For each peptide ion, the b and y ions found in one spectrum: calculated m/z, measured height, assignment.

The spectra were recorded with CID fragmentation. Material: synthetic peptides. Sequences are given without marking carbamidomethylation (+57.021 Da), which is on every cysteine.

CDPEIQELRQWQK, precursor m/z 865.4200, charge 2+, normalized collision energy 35
275.171 = 3 (y2), 429.751 = 1 (y6(2+)), 461.251 = 2 (y3), 494.272 = 2 (y7(2+)), 502.160 = 4 (b4), 571.269 = 2 (b9(2+))
589.309 = 2 (y4), 614.844 = 2 (y9(2+)), 615.244 = 7 (b5), 635.298 = 3 (b10(2+)), 679.365 = 2 (y10(2+)), 728.338 = 100 (b11(2+))
743.303 = 7 (b6), 745.410 = 8 (y5), 785.405 = 3 (y12(2+)), 792.367 = 3 (b12(2+)), 858.494 = 8 (y6), 872.345 = 1 (b7)
985.430 = 2 (b8), 987.537 = 10 (y7), 1115.596 = 5 (y8), 1141.531 = 3 (b9), 1228.680 = 2 (y9), 1269.589 = 5 (b10)
1357.722 = 1 (y10), 1454.775 = 3 (y11), 1455.669 = 10 (b11), 1583.727 = 2 (b12)

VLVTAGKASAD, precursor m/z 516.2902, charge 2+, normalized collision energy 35
205.082 = 5 (y2), 213.160 = 46 (b2), 312.228 = 23 (b3), 363.151 = 5 (y4), 410.214 = 18 (y9(2+)), 413.276 = 15 (b4)
414.253 = 7 (b9(2+)), 449.771 = 31 (b10(2+)), 466.756 = 21 (y10(2+)), 484.313 = 52 (b5), 491.246 = 8 (y5), 541.334 = 5 (b6)
548.267 = 82 (y6), 619.305 = 33 (y7), 669.429 = 5 (b7), 720.352 = 84 (y8), 740.466 = 5 (b8), 819.421 = 100 (y9)
827.499 = 11 (b9), 898.536 = 11 (b10), 932.505 = 2 (y10)

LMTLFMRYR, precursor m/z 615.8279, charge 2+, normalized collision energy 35
175.119 = 2 (y1), 245.132 = 5 (b2), 313.166 = 1 (y4(2+)), 338.182 = 8 (y2), 346.180 = 4 (b3), 386.700 = 3 (y5(2+))
443.242 = 5 (y6(2+)), 459.264 = 3 (b4), 493.766 = 13 (y7(2+)), 494.283 = 5 (y3), 528.772 = 4 (b8(2+)), 559.286 = 16 (y8(2+))
606.332 = 100 (b5), 625.324 = 3 (y4), 737.372 = 2 (b6), 772.392 = 8 (y5), 885.476 = 4 (y6), 893.474 = 13 (b7)
986.524 = 7 (y7), 1056.537 = 11 (b8)

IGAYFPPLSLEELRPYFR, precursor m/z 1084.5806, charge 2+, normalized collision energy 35
405.213 = 2 (b4), 485.251 = 1 (y3), 552.282 = 2 (b5), 582.303 = 43 (y4), 611.833 = 2 (y9(2+)), 649.334 = 3 (b6)
655.349 = 4 (y10(2+)), 711.891 = 2 (y11(2+)), 738.405 = 4 (y5), 746.387 = 2 (b7), 760.417 = 6 (y12(2+)), 793.932 = 3 (b14(2+))
808.943 = 100 (y13(2+)), 842.459 = 2 (b15(2+)), 851.489 = 42 (y6), 859.471 = 4 (b8), 882.478 = 24 (y14(2+)), 923.991 = 2 (b16(2+))
946.503 = 5 (b9), 964.009 = 15 (y15(2+)), 980.531 = 19 (y7), 997.525 = 2 (b17(2+)), 999.528 = 18 (y16(2+)), 1028.039 = 5 (y17(2+))
1059.587 = 4 (b10), 1109.574 = 3 (y8), 1188.630 = 5 (b11), 1222.658 = 4 (y9), 1309.690 = 6 (y10), 1317.672 = 7 (b12)
1422.774 = 1 (y11), 1430.757 = 1 (b13), 1519.827 = 8 (y12), 1586.858 = 27 (b14), 1616.880 = 21 (y13), 1763.948 = 1 (y14)
1994.042 = 8 (b17)

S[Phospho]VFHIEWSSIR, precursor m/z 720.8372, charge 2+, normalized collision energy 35
288.203 = 4 (y2), 375.235 = 7 (y3), 397.168 = 1 (b6(2+)), 414.142 = 2 (b3), 445.740 = 2 (y7(2+)), 462.267 = 15 (y4)
514.270 = 100 (y8(2+)), 551.201 = 9 (b4), 577.239 = 1 (b9(2+)), 587.804 = 49 (y9(2+)), 633.781 = 1 (b10(2+)), 637.338 = 22 (y10(2+))
648.346 = 35 (y5), 664.285 = 13 (b5), 777.389 = 66 (y6), 793.328 = 10 (b6), 890.473 = 39 (y7), 979.407 = 5 (b7)
1027.532 = 30 (y8), 1066.439 = 1 (b8), 1174.600 = 2 (y9), 1266.555 = 1 (b10)

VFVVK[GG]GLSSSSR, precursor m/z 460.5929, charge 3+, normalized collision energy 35
175.119 = 3 (y1), 247.144 = 32 (b2), 262.151 = 8 (y2), 318.669 = 2 (y6(2+)), 344.213 = 2 (b5(2+)), 346.213 = 18 (b3)
347.180 = 6 (y7(2+)), 349.183 = 7 (y3), 372.724 = 3 (b6(2+)), 429.266 = 21 (b7(2+)), 436.215 = 22 (y4), 445.281 = 27 (b4)
468.249 = 6 (y8(2+)), 472.782 = 4 (b8(2+)), 516.298 = 5 (b9(2+)), 517.783 = 27 (y9(2+)), 523.247 = 42 (y5), 559.814 = 52 (b10(2+))
567.317 = 100 (y10(2+)), 603.330 = 1 (b11(2+)), 636.331 = 2 (y6), 640.852 = 12 (y11(2+)), 687.419 = 3 (b5), 693.353 = 7 (y7)
744.440 = 3 (b6), 857.524 = 3 (b7)

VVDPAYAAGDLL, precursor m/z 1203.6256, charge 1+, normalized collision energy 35
559.309 = 4 (y6), 645.324 = 9 (b6), 716.361 = 18 (b7), 722.372 = 5 (y7), 787.398 = 17 (b8), 844.420 = 6 (b9)
890.462 = 19 (y9), 959.447 = 26 (b10), 1005.489 = 10 (y10), 1072.531 = 100 (b11)

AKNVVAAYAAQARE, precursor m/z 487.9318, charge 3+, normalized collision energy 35
148.060 = 7 (y1), 200.139 = 3 (b2), 207.129 = 1 (b4(2+)), 252.132 = 5 (y4(2+)), 287.651 = 11 (y5(2+)), 304.162 = 15 (y2)
314.182 = 4 (b3), 323.169 = 15 (y6(2+)), 327.700 = 5 (b7(2+)), 375.199 = 35 (y3), 404.701 = 24 (y7(2+)), 409.232 = 26 (b8(2+))
413.251 = 5 (b4), 440.220 = 9 (y8(2+)), 444.751 = 45 (b9(2+)), 475.738 = 16 (y9(2+)), 480.269 = 5 (b10(2+)), 503.257 = 55 (y4)
512.319 = 11 (b5), 525.272 = 2 (y10(2+)), 544.298 = 37 (b11(2+)), 574.294 = 79 (y5), 574.807 = 21 (y11(2+)), 579.817 = 9 (b12(2+))
583.356 = 9 (b6), 631.828 = 2 (y12(2+)), 645.331 = 28 (y6), 654.393 = 14 (b7), 657.867 = 100 (b13(2+)), 808.395 = 6 (y7)
817.457 = 14 (b8), 888.494 = 8 (b9), 959.531 = 3 (b10)

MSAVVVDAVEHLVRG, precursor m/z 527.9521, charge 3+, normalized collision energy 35
219.080 = 7 (b2), 290.117 = 6 (b3), 291.180 = 2 (y5(2+)), 331.209 = 1 (y3), 389.185 = 8 (b4), 440.754 = 7 (y8(2+))
444.293 = 1 (y4), 488.254 = 8 (b5), 498.267 = 10 (y9(2+)), 547.801 = 34 (y10(2+)), 569.782 = 1 (b11(2+)), 581.352 = 1 (y5)
587.322 = 2 (b6), 597.336 = 93 (y11(2+)), 626.324 = 1 (b12(2+)), 646.870 = 37 (y12(2+)), 682.388 = 100 (y13(2+)), 702.349 = 2 (b7)
710.394 = 2 (y6), 725.904 = 95 (y14(2+)), 880.500 = 1 (y8)

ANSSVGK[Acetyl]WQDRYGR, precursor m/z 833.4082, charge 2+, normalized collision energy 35
273.119 = 4 (b3), 360.151 = 3 (b4), 395.204 = 59 (y3), 436.717 = 2 (b8(2+)), 459.220 = 5 (b5), 490.738 = 20 (y7(2+))
500.746 = 1 (b9(2+)), 516.241 = 4 (b6), 551.305 = 100 (y4), 575.791 = 9 (y8(2+)), 604.302 = 15 (y9(2+)), 636.310 = 2 (b11(2+))
653.836 = 19 (y10(2+)), 666.332 = 9 (y5), 686.347 = 9 (b7), 697.352 = 16 (y11(2+)), 717.842 = 4 (b12(2+)), 740.868 = 18 (y12(2+))
746.352 = 2 (b13(2+)), 794.390 = 8 (y6), 872.426 = 6 (b8), 980.470 = 4 (y7), 1000.485 = 5 (b9), 1115.512 = 34 (b10)
1207.597 = 2 (y9), 1271.613 = 9 (b11), 1393.697 = 1 (y11), 1434.676 = 2 (b12), 1491.698 = 7 (b13)

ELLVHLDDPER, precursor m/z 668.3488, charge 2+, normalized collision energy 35
243.134 = 7 (b2), 304.162 = 2 (y2), 356.218 = 12 (b3), 401.214 = 100 (y3), 441.209 = 17 (y7(2+)), 455.286 = 4 (b4)
490.743 = 12 (y8(2+)), 516.241 = 16 (y4), 547.285 = 15 (y9(2+)), 592.345 = 12 (b5), 603.828 = 9 (y10(2+)), 631.268 = 22 (y5)
705.429 = 12 (b6), 744.352 = 25 (y6), 820.456 = 11 (b7), 881.411 = 59 (y7), 935.483 = 66 (b8), 980.480 = 16 (y8)
1093.564 = 3 (y9), 1161.579 = 4 (b10)